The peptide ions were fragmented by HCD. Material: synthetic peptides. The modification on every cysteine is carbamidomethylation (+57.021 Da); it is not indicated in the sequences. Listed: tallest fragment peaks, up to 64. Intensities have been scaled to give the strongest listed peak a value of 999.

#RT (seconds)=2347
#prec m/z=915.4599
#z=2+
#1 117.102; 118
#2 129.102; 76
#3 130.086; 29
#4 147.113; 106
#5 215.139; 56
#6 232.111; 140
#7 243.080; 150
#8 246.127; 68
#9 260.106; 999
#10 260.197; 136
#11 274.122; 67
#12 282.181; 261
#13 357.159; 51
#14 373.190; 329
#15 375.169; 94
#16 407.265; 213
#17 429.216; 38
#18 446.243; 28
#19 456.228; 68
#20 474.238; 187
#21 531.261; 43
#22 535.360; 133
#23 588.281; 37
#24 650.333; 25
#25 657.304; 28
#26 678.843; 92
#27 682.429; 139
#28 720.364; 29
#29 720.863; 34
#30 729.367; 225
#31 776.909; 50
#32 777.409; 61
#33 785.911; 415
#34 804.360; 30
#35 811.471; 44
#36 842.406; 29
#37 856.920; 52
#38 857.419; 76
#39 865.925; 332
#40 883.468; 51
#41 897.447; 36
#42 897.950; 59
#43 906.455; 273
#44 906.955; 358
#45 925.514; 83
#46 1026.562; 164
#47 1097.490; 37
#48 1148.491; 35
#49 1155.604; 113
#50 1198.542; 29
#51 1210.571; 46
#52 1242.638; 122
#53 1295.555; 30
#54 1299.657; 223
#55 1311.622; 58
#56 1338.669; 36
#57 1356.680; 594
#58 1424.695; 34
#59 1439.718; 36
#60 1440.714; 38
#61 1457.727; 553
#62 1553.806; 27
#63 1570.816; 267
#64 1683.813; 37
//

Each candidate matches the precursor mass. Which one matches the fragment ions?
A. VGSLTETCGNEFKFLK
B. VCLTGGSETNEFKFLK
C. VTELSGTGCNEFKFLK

Result: B, VCLTGGSETNEFKFLK. Matches (b and y ions) = 12 for A, 29 for B and 12 for C.

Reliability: secure, 99%
Interpreted peaks: y1-H2O 129.102, y1-NH3 130.086, y1 147.113, int(LT) 215.139, a2 232.111, int(CL-CO) 246.127, b2 260.106, y2 260.197, int(CL) 274.122, int(CLT-H2O) 357.159, b3 373.190, int(CLT) 375.169, y3 407.265, a4 446.243, b4-H2O 456.228, b4 474.238, b5 531.261, y4 535.360, b6 588.281, y11^2+ 650.333, b7-H2O 657.304, y12^2+ 678.843, y5 682.429, y13-H2O^2+ 720.364, y13-H2O^2+ 13C 720.863, y13^2+ 729.367, y14-H2O^2+ 776.909, y14-H2O^2+ 13C 777.409, y14^2+ 785.911, b8 804.360, y6 811.471, b15^2+ 842.406, y15-H2O^2+ 856.920, y15-NH3^2+ 857.419, y15^2+ 865.925, precursor-H2O^2+ 906.455, precursor-H2O^2+ 13C 906.955, y7 925.514, y8 1026.562, b11 1148.491, y9 1155.604, y10 1242.638, b12 1295.555, y11 1299.657, y12-H2O 1338.669, y12 1356.680, y13-H2O 1439.718, y13-NH3 1440.714, y13 1457.727, y14 1570.816, b15 1683.813